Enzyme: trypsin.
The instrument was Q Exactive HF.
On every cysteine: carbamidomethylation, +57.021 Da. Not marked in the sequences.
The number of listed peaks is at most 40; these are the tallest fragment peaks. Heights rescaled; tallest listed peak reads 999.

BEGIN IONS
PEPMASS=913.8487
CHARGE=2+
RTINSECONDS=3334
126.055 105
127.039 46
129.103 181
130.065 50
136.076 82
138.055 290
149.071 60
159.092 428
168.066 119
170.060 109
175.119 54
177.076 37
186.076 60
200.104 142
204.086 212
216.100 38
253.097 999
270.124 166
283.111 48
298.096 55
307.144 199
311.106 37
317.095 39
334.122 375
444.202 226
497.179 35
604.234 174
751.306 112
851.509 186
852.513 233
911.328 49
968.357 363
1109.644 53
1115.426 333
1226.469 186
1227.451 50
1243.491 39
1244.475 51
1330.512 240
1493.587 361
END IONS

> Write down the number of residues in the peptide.
13 residues long.

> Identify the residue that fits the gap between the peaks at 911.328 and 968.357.
The gap comes to 57.029. The residue that fits is glycine (G), residue mass 57.021.

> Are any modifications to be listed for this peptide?
The answer is yes: oxidation on M2.

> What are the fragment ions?
307.144 [y2] | 444.202 [y3] | 604.234 [y4] | 751.306 [y5] | 911.328 [y6] | 968.357 [y7] | 1115.426 [y8] | 1243.491 [y9] | 1330.512 [y10] | 1493.587 [y11] | 334.122 [b2] | 497.179 [b3] | 129.103 [y1-18] | 1226.469 [y9-17] | 270.124 [b2-64] | 216.100 [internal SQ] | 283.111 [internal M(ox)Y-28] | 298.096 [internal CH] | 311.106 [internal M(ox)Y] | 136.076 [imm. Y] | 159.092 [imm. W]

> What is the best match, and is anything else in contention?
WM(ox)YSQFGCFCHCK
Match probability: 0.99

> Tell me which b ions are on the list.
b2 and b3.

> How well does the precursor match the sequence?
The theoretical value, m/z 913.8489, yields a relative error of -0.3 ppm.